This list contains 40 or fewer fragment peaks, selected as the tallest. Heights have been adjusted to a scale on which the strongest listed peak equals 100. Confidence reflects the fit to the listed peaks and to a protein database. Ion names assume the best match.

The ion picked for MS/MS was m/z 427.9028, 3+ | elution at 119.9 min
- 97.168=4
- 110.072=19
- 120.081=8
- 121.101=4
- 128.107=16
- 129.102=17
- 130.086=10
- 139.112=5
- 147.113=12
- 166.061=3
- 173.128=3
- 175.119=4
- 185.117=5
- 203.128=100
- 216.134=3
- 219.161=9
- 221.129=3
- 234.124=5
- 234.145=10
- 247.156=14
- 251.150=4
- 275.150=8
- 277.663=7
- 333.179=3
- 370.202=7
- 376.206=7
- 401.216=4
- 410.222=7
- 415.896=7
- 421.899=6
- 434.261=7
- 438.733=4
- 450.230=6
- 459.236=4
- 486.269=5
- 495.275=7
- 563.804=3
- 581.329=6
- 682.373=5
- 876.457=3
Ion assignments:
110.072 → imm. H
120.081 → imm. F
128.107 → a1
129.102 → y1-18
130.086 → y1-17
147.113 → y1
216.134 → y2-18
234.145 → y2
251.150 → HL internal
275.150 → b2-18
333.179 → y6-17^2
376.206 → y10^3
401.216 → y7-18^2
410.222 → y7^2
421.899 → prec-18^3
434.261 → y4
438.733 → y8^2
459.236 → b8-18^2
486.269 → y9-18^2
495.275 → y9^2
563.804 → y10^2
581.329 → y5
682.373 → y6
876.457 → y8
Rank 1: [Acetyl]-LHLGHTFSLSK (0.85)
Modifications: acetylation on the N-terminus
Elemental formula: C59H92N16O16
Precursor mass error: -0.9 ppm
Share of listed intensity explained: 49%
Cleavages seen: 9 of 10
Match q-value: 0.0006
Neutral mass: 1280.687 Da

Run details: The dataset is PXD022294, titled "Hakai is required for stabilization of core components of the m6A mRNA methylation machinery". The sample material stems from Drosophila melanogaster. Experimental condition: strain: S2R+; material: cells; genotype: control knockdown (lacZ dsRNA). Digest: trypsin. Fragmentation: HCD; instrument: Q Exactive Plus.